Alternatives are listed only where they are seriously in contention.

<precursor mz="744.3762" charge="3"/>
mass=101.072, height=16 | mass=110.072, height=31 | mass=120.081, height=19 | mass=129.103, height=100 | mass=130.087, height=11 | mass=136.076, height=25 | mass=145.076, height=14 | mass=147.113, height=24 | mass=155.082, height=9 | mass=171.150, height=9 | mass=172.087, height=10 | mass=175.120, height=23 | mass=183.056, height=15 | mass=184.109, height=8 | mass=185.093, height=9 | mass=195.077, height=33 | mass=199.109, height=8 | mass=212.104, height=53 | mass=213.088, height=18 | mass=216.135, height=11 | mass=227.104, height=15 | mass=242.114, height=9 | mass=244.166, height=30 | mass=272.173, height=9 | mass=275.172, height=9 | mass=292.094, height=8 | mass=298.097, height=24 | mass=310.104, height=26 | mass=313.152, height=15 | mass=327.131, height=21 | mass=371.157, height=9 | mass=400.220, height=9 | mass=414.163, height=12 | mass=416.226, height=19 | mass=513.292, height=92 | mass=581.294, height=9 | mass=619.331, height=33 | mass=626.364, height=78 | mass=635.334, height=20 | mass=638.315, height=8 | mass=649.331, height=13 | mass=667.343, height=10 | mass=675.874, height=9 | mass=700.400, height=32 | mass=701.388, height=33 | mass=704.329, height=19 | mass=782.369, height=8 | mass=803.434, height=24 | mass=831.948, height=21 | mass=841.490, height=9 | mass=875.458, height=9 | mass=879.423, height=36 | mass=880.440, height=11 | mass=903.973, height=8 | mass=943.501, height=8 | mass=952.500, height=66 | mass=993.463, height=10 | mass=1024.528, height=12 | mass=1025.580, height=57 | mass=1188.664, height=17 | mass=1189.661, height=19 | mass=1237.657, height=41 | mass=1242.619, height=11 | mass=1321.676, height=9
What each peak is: 175.120 (y1 +R) | 416.226 (y4 +PGS) | 626.364 (y6 +PL) | 841.490 (y8 +SK) | 1025.580 (y10 +PS) | 513.292 (y10^2+) | 1237.657 (y12 +PD) | 619.331 (y12^2+) | 675.874 (y13^2+ +L) | 803.434 (y16^2+ +PGT) | 831.948 (y17^2+ +G) | 875.458 (y18^2+ +S) | 903.973 (y19^2+ +G) | 952.500 (y20^2+ +P) | 635.334 (y20^3+) | 212.104 (b2 +NP) | 327.131 (b3 +D) | 993.463 (b11) | 943.501 (y20-H2O^2+) | 195.077 (b2-NH3) | 310.104 (b3-NH3) | 184.109 (a2) | 155.082 (int PG) | 185.093 (int PS) | 213.088 (int PD) | 216.135 (int SK) | 242.114 (int PGS) | 313.152 (int GPGT) | 400.220 (int PSSK) | 581.294 (int PGTLPD)
Rank 1: NPDPGSGPGTLPDPSSKPLPGSR with an M+1 precursor
Match confidence: 90%
Molecular formula: C95H152N28O34 | Calculated mass: 2229.1026 Da | Share of listed intensity explained: 54% | From protein: Zinc finger protein 358 (ZNF358, Q9NW07) | Protein positions: 461-483 | Taxon: Homo sapiens | Order not shown by the fragments: N1-P2, P8-T10, P12-D13, P14-S15, S16-K17, P18-L19, P20-S22

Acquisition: Organism of origin: Homo sapiens. Recorded for this sample: material: bladder tissue; method: LC-MS/MS, Q Exactive HF. For digestion, trypsin was used. Fragmentation: HCD.